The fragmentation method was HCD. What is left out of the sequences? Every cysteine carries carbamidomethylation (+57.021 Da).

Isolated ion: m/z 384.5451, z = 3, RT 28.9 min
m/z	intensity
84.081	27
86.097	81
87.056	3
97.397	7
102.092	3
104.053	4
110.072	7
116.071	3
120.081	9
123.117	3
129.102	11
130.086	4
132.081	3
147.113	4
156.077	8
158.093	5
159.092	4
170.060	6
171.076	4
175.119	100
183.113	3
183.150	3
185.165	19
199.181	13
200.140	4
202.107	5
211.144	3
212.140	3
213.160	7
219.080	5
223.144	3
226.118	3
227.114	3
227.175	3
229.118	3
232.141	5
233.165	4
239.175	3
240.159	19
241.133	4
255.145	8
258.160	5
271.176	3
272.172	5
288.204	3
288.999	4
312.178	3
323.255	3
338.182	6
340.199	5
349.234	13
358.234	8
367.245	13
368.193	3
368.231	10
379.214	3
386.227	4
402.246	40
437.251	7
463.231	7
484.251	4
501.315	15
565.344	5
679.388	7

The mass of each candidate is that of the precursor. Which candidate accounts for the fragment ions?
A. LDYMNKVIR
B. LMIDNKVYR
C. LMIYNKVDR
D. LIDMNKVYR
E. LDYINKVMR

Answer: D

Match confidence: almost certain
Fragment matches:
- imm K-NH3, 84.081
- imm L/I, 86.097
- imm N, 87.056
- imm M, 104.053
- y(1)-NH3, 158.093
- y(1), 175.119
- a(2), 199.181
- b(2), 227.175
- ID internal, 229.118
- y(2), 338.182
- y(5)^2, 340.199
- y(3), 437.251
- y(7)^2, 463.231
- y(4), 565.344
- y(5), 679.388